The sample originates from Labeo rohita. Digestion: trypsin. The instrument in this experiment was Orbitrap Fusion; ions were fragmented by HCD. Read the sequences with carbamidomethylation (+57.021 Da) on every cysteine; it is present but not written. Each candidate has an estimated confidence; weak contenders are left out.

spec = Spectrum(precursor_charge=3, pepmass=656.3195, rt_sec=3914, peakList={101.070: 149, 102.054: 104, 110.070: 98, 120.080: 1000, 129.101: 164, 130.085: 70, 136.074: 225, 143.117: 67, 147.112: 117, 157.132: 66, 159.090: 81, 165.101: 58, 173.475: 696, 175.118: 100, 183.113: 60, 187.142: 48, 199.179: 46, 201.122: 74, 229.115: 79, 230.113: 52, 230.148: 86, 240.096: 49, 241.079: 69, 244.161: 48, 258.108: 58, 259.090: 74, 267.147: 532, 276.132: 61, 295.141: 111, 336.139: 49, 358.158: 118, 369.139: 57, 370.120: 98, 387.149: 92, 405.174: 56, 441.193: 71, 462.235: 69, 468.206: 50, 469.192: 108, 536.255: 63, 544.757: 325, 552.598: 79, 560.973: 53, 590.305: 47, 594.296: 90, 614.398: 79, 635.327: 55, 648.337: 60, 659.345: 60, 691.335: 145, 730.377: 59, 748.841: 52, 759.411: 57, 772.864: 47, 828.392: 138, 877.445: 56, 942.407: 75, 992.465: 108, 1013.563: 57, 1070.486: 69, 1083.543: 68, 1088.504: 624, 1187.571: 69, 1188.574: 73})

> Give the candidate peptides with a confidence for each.
1. FFQEEVVPYHTQWEK (prob. 0.99)

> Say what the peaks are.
{"Q immonium": 101.07, "E immonium": 102.05, "H immonium": 110.07, "F immonium": 120.08, "y1-H2O": 129.10, "y1-NH3": 130.09, "Y immonium": 136.07, "y1": 147.11, "W immonium": 159.09, "int. EV-CO": 201.12, "int. EV": 229.12, "int. TQ": 230.11, "int. QE-H2O": 240.10, "int. EE-H2O": 241.08, "int. QE": 258.11, "int. EE": 259.09, "a2": 267.15, "int. FQ": 276.13, "b2": 295.14, "int. EEV": 358.16, "int. QEE-H2O": 369.14, "int. QEE": 387.15, "int. FQE": 405.17, "y3": 462.24, "y8 2+": 544.76, "y9 2+": 594.30, "y5": 691.34, "y12 2+": 772.86, "y6": 828.39, "y8": 1088.50, "y9": 1187.57, "y9 isotope": 1188.57}

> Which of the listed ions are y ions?
y1, y3, y5, y6, y8, y9 and y12.

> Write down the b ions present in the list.
b2.

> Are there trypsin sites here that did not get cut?
No missed cleavages.

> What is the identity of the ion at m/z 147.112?
Ion y1 is the peak at m/z 147.112: the last residue (K), charge 1+.